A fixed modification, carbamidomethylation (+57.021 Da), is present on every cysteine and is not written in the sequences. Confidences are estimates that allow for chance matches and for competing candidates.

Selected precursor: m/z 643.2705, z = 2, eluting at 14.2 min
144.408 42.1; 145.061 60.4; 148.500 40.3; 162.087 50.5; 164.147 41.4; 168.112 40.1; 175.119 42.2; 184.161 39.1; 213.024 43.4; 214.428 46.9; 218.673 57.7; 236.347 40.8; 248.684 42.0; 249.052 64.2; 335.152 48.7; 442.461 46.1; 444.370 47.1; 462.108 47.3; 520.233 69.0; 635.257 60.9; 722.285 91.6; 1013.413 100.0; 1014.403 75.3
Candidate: SGQPGHSDANCR [very high, 99%]
Mods: only the fixed ones
Calculated monoisotopic mass: 1284.5265 Da
Mass error: -0.1 ppm
Bonds covered: 7 of 11
Neutral mass: 1284.526 Da
Fragment matches: b2 145.061; y1 175.119; y2 335.152; y4 520.233; y5 635.257; y6 722.285; y9 1013.413

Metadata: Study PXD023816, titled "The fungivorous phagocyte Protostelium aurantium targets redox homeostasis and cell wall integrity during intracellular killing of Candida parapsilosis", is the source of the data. The study's record names Lodderomyces parapsilosis and Planoprotostelium fungivorum. Sample conditions: material: amoeba trophozoite cytoplasmic granules; medium: 2 mM phosphate buffer with Candida parapsilosis as food; extract: 2% acetic acid extract of membrane pellet, 10 kDa concentrated. Proteolysis was carried out with trypsin. Spectra were acquired on Q Exactive HF.